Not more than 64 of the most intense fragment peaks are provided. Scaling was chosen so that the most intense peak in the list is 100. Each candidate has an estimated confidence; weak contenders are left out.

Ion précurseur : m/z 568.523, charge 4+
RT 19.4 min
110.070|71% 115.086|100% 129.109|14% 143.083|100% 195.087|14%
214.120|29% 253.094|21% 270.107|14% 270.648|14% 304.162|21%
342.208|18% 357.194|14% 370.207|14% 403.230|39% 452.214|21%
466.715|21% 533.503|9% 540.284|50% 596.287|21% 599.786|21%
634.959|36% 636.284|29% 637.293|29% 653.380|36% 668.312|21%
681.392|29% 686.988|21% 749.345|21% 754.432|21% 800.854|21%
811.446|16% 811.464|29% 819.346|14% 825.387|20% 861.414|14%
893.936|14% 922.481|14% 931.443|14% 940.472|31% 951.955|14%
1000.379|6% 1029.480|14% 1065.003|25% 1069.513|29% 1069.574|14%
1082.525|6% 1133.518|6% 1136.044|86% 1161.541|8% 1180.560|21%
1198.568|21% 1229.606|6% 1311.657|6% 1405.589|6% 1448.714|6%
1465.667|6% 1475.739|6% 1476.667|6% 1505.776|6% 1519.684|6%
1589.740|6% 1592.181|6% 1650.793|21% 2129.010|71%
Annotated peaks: 304.162 = y2, 403.230 = y3, 540.284 = y4, 270.648 = y4++, 653.380 = y5, 754.432 = y6, 811.446 = y7, 940.472 = y8, 1069.513 = y9, 1198.568 = y10, 599.786 = y10++, 1311.657 = y11, 1448.714 = y12, 825.387 = y15++, 893.936 = y16++, 596.287 = y16+++, 1029.480 = y19++, 2129.010 = y20, 1065.003 = y20++, 143.083 = b2, 214.120 = b3, 370.207 = b5, 922.481 = y8-H2O, 1180.560 = y10-H2O, 800.854 = b17-H2O++, 115.086 = a2, 1136.044 = prec++, 195.087 = internal-GH, 253.094 = internal-DH, 110.070 = imm H
Best match: AAAGVDHSGGHLEEEGTIHVER [secure]
Molecular formula: C94H147N31O35
Bond coverage: 16 of 21
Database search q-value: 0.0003
Protein match: Late embryogenesis abundant protein At3g53040 (LOC101492177, A0A1S3E2A8)
Protein positions: 290-311
Protein's organism: Cicer arietinum

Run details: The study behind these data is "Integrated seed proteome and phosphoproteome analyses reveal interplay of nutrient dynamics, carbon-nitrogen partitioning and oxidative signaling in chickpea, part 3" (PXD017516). Sample species: Cicer arietinum. The sample: material: seed; extract: TiO2 phosphopeptide enrichment. The sample was digested using trypsin. Tandem mass spectra were obtained on TripleTOF 6600.